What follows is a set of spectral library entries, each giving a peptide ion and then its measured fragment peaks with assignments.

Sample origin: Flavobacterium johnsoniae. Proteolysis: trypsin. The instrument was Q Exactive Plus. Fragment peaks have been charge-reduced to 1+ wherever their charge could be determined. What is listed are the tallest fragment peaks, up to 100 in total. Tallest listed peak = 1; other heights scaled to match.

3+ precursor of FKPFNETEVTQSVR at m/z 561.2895
119.0485=0.01
120.0806=0.23 = immonium F
129.1021=0.61
136.0754=0.26
141.1017=0.01
147.1120=0.02
158.0918=0.02 = y1-NH3
159.1118=0.01
169.0964=0.02
173.1274=0.01 = int(VT-CO)
175.1186=0.09 = y1
183.1123=0.02 = int(VT-H2O)
186.1233=0.02
195.0758=0.01
197.1276=0.02
201.1232=0.04 = int(VT)
203.1015=0.02 = int(ET-CO)
213.0863=0.02 = int(ET-H2O)
215.1386=0.14
216.0970=0.01 = int(QS)
217.1327=0.11 = int(PF-CO)
226.0820=0.02 = int(NE-H2O)
230.1131=0.04 = int(TQ)
231.0971=0.04 = int(ET)
231.1487=0.04
233.0921=0.01
236.1369=0.02 = y4-H2O++
243.1334=0.07
244.0925=0.03 = int(NE)
245.1269=0.07 = int(PF)
247.1066=0.02
256.6257=0.03
274.1875=0.04 = y2
276.1701=0.12 = b2
278.1122=0.02
327.1279=0.02 = int(NET-H2O)
330.1674=0.01 = int(TEV)
344.1938=0.04 = y3-NH3
345.1369=0.01 = int(NET)
359.1709=0.12 = int(PFN)
361.2185=0.24 = y3
374.2030=0.02
389.1436=0.02
401.2122=0.02 = y7-NH3++
429.2126=0.01
460.2179=0.04
460.2861=0.04
471.2645=0.04 = y4-H2O
472.2488=0.07 = y4-NH3
488.2125=0.13 = int(PFNE)
489.2770=0.37 = y4
529.2723=0.02
546.2964=0.02
554.2283=0.02
571.2449=0.08
573.2962=0.03 = y5-NH3
575.3137=0.05
589.2518=0.03
590.3246=1.00 = y5
596.2832=0.01
601.2867=0.01
617.3047=0.03 = b5-NH3
646.3514=0.06
671.3785=0.02 = y6-H2O
687.3528=0.01
689.3926=0.52 = y6
700.2902=0.07
718.3015=0.10 = int(PFNETE)
728.3312=0.01
746.3505=0.03 = b6-NH3
747.3979=0.17
763.3812=0.05 = b6
800.4282=0.04 = y7-H2O
801.4075=0.02 = y7-NH3
813.3664=0.02
817.3710=0.02
818.4340=0.33 = y7
819.4047=0.03
829.3838=0.04
846.4086=0.06 = b7-H2O
847.3972=0.03 = b7-NH3
860.4851=0.03
864.4157=0.05 = b7
877.3553=0.02
901.4604=0.02
919.4790=0.12 = y8
948.4359=0.01
959.4193=0.01
975.4548=0.03 = b8-H2O
976.4352=0.10 = b8-NH3
993.4641=0.15 = b8
1023.5451=0.05
1029.5020=0.01
1030.5153=0.02 = y9-H2O
1048.5247=0.02 = y9
1092.5400=0.03 = b9
1139.4860=0.01
1162.5793=0.03
1370.6567=0.03
1388.6779=0.04 = y12-H2O
Estimated confidence: fairly high, 95%